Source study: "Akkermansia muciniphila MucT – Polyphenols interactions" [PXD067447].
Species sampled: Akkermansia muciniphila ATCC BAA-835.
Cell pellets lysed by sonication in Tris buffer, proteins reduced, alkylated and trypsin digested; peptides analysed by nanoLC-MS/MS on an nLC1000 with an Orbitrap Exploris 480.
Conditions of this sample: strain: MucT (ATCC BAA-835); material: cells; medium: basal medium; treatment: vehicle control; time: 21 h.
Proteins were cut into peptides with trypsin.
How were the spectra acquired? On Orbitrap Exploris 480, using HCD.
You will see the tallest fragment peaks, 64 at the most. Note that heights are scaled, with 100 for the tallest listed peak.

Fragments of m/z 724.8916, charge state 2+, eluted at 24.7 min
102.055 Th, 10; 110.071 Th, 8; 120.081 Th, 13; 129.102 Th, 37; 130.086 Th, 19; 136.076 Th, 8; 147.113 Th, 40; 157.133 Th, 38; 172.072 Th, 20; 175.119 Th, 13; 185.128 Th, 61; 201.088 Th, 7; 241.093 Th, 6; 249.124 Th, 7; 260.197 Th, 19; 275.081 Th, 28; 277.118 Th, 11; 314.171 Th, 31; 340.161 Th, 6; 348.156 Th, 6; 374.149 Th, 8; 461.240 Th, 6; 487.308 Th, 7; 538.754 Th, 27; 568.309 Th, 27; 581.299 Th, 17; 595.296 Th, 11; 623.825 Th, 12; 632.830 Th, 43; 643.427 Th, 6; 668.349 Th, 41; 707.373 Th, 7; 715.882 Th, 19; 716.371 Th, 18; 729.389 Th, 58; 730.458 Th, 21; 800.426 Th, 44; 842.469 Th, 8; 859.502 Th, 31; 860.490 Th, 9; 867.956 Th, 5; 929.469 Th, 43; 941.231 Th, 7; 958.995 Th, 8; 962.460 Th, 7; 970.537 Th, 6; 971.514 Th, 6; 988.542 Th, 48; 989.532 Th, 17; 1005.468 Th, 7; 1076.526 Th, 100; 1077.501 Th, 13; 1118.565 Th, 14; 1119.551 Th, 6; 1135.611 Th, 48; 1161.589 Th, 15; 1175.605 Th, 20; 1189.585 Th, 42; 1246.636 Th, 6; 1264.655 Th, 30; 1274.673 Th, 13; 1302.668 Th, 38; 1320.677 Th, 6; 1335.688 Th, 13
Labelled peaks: 147.113 y1; 260.197 y2; 643.427 y5; 730.458 y6; 859.502 y7; 988.542 y8; 1135.611 y9; 568.309 y9++; 1264.655 y10; 632.830 y10++; 1335.688 y11; 668.349 y11++; 185.128 b2; 314.171 b3; 461.240 b4; 962.460 b8; 538.754 b9++; 1189.585 b10; 595.296 b10++; 1302.668 b11; 129.102 y1-H2O; 130.086 y1-NH3; 842.469 y7-NH3; 970.537 y8-H2O; 971.514 y8-NH3; 1246.636 y10-H2O; 623.825 y10-H2O++; 157.133 a2; 1161.589 a10; 1274.673 a11; 715.882 parent-H2O++; 716.371 parent-NH3++; 201.088 internal AE; 249.124 internal EF-CO; 277.118 internal EF; 348.156 internal AEF; 102.055 imm E; 120.081 imm F
Peptide candidates:
- LAEFEESRNLLK, high, 99%
Mods: none
Chemical formula: C64H105N17O21
Explained intensity: 64%
From protein: Signal peptidase I (Amuc_1465, B2UL14)
Species: Akkermansia muciniphila
Apparently also in the isolation window: NGCVFEAPVQTER [z=2] - 172.072 b2; 175.119 y1; 275.081 b3; 374.149 b4; 729.389 y6; 800.426 y7; 929.469 y8; 1175.605 y10